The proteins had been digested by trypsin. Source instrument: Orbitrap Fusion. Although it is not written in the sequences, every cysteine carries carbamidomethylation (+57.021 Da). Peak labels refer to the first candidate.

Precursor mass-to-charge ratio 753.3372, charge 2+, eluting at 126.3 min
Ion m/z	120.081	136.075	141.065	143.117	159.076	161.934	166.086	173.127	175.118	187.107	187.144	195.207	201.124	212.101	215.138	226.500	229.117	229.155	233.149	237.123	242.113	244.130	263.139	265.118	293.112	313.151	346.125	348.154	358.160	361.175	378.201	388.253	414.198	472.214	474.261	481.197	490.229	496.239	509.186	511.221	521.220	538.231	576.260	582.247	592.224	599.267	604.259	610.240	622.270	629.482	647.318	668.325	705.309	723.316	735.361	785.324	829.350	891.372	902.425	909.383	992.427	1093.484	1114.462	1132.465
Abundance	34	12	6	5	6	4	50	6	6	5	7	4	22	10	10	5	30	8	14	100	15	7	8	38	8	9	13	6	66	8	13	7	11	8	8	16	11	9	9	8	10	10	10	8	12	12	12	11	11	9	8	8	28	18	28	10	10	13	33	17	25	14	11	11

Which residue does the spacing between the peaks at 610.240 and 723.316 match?
The residue mass of leucine or isoleucine (L/I) is 113.084, which matches the gap of 113.076.

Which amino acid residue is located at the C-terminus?
Phenylalanine, F.

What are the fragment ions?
[(166.086, "y_1"), (237.123, "y_2"), (496.239, "y_5"), (265.118, "b_2"), (481.197, "b_4"), (610.240, "b_5"), (723.316, "b_6"), (909.383, "b_8"), (348.154, "b_3-H2O"), (592.224, "b_5-H2O"), (705.309, "b_6-H2O"), (891.372, "b_8-H2O"), (992.427, "b_9-H2O"), (141.065, "int(TG-H2O)"), (159.076, "int(TG)"), (346.125, "int(TDE)"), (358.160, "int(DEL)"), (509.186, "int(YTDE)"), (120.081, "imm(F)"), (136.075, "imm(Y)")]

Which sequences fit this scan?
TYTDELGETTGTAF (prob. 0.99)